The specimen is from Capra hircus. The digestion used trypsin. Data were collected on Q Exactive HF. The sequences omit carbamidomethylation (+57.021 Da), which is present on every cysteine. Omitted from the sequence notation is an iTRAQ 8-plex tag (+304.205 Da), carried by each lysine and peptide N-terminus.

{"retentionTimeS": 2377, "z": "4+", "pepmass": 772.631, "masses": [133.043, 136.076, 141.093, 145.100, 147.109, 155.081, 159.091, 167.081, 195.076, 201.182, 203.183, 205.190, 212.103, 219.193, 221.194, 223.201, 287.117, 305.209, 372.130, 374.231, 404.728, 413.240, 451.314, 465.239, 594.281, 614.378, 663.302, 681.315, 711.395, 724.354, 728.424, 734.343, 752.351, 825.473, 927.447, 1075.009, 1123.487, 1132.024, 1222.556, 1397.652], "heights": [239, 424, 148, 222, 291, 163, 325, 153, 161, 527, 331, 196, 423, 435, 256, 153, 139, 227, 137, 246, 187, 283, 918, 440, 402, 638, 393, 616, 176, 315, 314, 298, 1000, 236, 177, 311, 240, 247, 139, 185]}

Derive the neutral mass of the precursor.
A neutral mass of 3086.495 Da follows from (m/z − 1.00728) × 4.

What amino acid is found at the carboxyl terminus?
Lysine [K].

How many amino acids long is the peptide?
21 amino acid residues.

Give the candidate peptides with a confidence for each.
CESAPGCGVWQRPMIDNPNYK (99%)

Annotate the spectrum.
133.04  imm C(cam)
136.08  imm Y
155.08  PG internal
159.09  imm W
212.10  NP internal
305.21  intact tag
372.13  PGCG internal
404.73  y_4-NH3^2
413.24  y_4^2
451.31  y_1
465.24  b_1
594.28  b_2
614.38  y_2
663.30  b_3-H2O
681.32  b_3
711.40  y_3-NH3
724.35  a_4
728.42  y_3
734.34  b_4-H2O
752.35  b_4
825.47  y_4
1075.01  b_16^2
1123.49  b_8
1132.02  b_17^2
1222.56  b_9

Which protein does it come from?
Calnexin (CANX, A0A452DM15), residues 361 to 381 (other genes whose proteins hold it: 2).